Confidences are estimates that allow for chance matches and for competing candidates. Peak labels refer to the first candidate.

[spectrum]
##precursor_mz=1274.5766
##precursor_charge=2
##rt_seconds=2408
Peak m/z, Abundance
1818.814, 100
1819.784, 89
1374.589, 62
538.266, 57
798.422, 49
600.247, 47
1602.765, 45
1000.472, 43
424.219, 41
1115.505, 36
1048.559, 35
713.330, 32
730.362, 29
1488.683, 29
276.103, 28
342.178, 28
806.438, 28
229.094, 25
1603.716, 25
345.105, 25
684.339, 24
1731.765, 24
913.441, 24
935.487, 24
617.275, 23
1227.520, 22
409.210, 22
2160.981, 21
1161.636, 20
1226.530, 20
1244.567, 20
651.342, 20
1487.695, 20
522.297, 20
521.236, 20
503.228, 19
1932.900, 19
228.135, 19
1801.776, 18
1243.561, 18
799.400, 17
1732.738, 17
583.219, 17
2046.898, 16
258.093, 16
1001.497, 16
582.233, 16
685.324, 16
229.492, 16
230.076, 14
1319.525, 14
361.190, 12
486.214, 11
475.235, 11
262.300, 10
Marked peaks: y3 +NYK = 424.219; y4 +N = 538.266; y5 +L = 651.342; y6 +F = 798.422; y7 +D = 913.441; y8 +S = 1000.472; y9 +D = 1115.505; y10 +Q = 1243.561; y11 +M = 1374.589; y12 +I = 1487.695; y14 +ED = 1731.765; y15 +S = 1818.814; b3 +MGS = 276.103; b5 +IN = 503.228; b6 +N = 617.275; b7 +I = 730.362; y4-NH3 = 521.236; y10-NH3 = 1226.530; y15-NH3 = 1801.776; b3-H2O = 258.093; b6-NH3 = 600.247; b7-NH3 = 713.330; b16-H2O = 1732.738; a5 = 475.235; internal IN = 228.135; internal NN = 229.094; internal INN = 342.178; y10 isotope = 1244.567
Potential peptides:
1. MGSINNISEDIMQDSDFLNNYK, probability 99%
Elemental formula: C107H166N28O40S2 | Calculated mass: 2547.1258 Da | Precursor error: +5.1 ppm | Explained intensity: 58% | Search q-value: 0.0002

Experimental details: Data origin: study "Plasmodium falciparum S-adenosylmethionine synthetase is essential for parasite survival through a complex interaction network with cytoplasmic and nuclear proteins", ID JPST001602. Sample conditions: organism: Plasmodium falciparum; strain: NF54; extract: streptavidin pull-down of biotinylated proteins; method: nanoLC-MS/MS Orbitrap Exploris 480 DDA positive mode. Protein digestion was performed with trypsin. Ion dissociation was performed by HCD.